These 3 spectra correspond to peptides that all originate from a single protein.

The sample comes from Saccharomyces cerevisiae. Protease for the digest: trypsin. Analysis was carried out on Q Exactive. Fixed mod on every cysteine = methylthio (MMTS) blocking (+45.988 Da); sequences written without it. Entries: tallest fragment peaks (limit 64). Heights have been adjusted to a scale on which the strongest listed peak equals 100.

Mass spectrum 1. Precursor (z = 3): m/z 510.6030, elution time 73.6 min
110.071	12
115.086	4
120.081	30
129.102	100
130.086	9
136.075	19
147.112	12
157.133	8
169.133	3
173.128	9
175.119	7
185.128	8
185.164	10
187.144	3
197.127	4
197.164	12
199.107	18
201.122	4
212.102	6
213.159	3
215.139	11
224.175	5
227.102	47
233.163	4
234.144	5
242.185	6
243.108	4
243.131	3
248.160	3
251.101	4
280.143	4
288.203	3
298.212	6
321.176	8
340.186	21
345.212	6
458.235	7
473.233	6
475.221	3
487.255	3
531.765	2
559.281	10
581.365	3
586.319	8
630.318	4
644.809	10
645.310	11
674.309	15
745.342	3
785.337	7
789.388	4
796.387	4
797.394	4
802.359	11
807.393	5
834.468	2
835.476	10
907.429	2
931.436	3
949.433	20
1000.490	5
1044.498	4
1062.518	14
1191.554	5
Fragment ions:
| m/z | ion |
|---|---|
| 110.07 | imm(H) |
| 120.08 | imm(F) |
| 129.10 | y1-H2O |
| 130.09 | y1-NH3 |
| 147.11 | y1 |
| 224.18 | b2-H2O |
| 234.14 | y2 |
| 242.19 | b2 |
| 280.14 | y5(2+) |
| 321.18 | y3 |
| 340.19 | IPE internal |
| 458.24 | y4 |
| 475.22 | y8(2+) |
| 487.26 | PEIF internal |
| 531.77 | y9(2+) |
| 559.28 | y5 |
| 581.37 | b5 |
| 644.81 | y11(2+) |
| 645.31 | y11(2+) 13C |
| 674.31 | y6 |
| 785.34 | y7-NH3 |
| 802.36 | y7 |
| 949.43 | y8 |
| 1044.50 | y9-H2O |
| 1062.52 | y9 |
| 1191.55 | y10 |
Likeliest peptide: KIPEIFQDTHSSK - 0.99

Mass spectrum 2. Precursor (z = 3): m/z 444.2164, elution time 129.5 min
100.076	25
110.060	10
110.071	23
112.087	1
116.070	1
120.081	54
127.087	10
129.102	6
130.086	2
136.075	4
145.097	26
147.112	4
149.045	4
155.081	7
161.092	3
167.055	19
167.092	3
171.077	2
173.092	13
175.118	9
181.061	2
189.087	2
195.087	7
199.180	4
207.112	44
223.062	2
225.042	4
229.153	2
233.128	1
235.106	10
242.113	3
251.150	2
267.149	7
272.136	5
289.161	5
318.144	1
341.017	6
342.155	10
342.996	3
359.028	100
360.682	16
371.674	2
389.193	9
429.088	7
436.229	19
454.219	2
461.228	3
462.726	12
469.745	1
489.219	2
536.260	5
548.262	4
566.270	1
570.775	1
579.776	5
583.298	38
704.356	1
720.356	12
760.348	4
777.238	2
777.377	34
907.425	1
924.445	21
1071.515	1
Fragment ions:
| m/z | ion |
|---|---|
| 110.07 | imm(H) |
| 112.09 | imm(R-NH3) |
| 120.08 | imm(F) |
| 145.10 | a2 |
| 155.08 | b2-H2O |
| 161.09 | TS-CO internal |
| 167.09 | GH-CO internal |
| 171.08 | TS-H2O internal |
| 173.09 | b2 |
| 175.12 | y1 |
| 189.09 | TS internal |
| 195.09 | GH internal |
| 207.11 | SF-CO internal |
| 235.11 | SF internal |
| 242.11 | b3-H2O |
| 272.14 | y2-NH3 |
| 289.16 | y2 |
| 342.16 | FGH internal |
| 360.68 | y5(2+) |
| 389.19 | y6(2+) |
| 436.23 | y3 |
| 462.73 | y7(2+) |
| 536.26 | y8(2+) |
| 566.27 | y4-NH3 |
| 570.78 | y9-H2O(2+) |
| 579.78 | y9(2+) |
| 583.30 | y4 |
| 720.36 | y5 |
| 760.35 | y6-NH3 |
| 777.38 | y6 |
| 907.43 | y7-NH3 |
| 924.45 | y7 |
| 1071.52 | y8 |
Likeliest peptide: ATSFFGHFFNR - 0.99

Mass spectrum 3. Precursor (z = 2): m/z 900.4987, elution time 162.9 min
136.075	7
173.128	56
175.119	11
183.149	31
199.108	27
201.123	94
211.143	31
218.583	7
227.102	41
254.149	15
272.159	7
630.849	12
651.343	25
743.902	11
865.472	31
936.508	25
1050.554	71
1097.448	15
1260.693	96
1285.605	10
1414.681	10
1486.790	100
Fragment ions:
| m/z | ion |
|---|---|
| 173.13 | a2 |
| 175.12 | y1 |
| 183.15 | LP-CO internal |
| 199.11 | PE-CO internal |
| 201.12 | b2 |
| 211.14 | LP internal |
| 227.10 | PE internal |
| 630.85 | y11(2+) |
| 651.34 | y5 |
| 743.90 | y13(2+) |
| 865.47 | y7 |
| 936.51 | y8 |
| 1050.55 | y9 |
| 1260.69 | y11 |
| 1486.79 | y13 |
Likeliest peptide: TVLPEPINATISLFER - 0.99

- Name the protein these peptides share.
  SED5-binding protein 2 (SFB2, P53953).

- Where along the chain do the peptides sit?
  KIPEIFQDTHSSK (365-377), ATSFFGHFFNR (524-534), TVLPEPINATISLFER (731-746).

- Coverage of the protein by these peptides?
  They account for 40 of the protein's 876 residues (5%).